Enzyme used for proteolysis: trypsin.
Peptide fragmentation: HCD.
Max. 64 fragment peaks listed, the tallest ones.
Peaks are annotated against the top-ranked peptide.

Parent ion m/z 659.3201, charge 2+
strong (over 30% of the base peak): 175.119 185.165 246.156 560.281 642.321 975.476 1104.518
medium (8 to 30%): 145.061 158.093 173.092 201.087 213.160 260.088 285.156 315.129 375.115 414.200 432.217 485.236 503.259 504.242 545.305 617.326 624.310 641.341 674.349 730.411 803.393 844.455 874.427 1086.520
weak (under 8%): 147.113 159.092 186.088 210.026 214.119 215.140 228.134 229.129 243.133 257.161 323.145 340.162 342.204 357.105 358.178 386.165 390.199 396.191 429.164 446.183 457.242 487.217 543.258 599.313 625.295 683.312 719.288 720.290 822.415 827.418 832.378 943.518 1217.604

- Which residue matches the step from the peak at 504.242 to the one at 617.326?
  The spacing of 113.084 matches leucine or isoleucine (L/I), whose residue mass is 113.084.

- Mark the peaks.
  b2 at 145.061 | y1 at 147.113 | b3 at 260.088 | b4-H2O at 357.105 | b4 at 375.115 | y3 at 390.199 | y4-NH3 at 487.217 | y4 at 504.242 | y5-H2O at 599.313 | y5 at 617.326 | y6 at 730.411 | y7 at 844.455 | y8 at 943.518

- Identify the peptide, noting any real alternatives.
  SGDDVNLINNEK (confidence 99%)

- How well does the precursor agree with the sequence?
  m/z calculated: 659.3177. Resulting error: +3.7 ppm.

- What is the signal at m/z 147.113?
  The peak at m/z 147.113 belongs to y1, i.e. the last residue (K), charge 1+.

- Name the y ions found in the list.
  y1, y3, y4, y5, y6, y7 and y8.

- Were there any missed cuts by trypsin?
  The peptide contains none.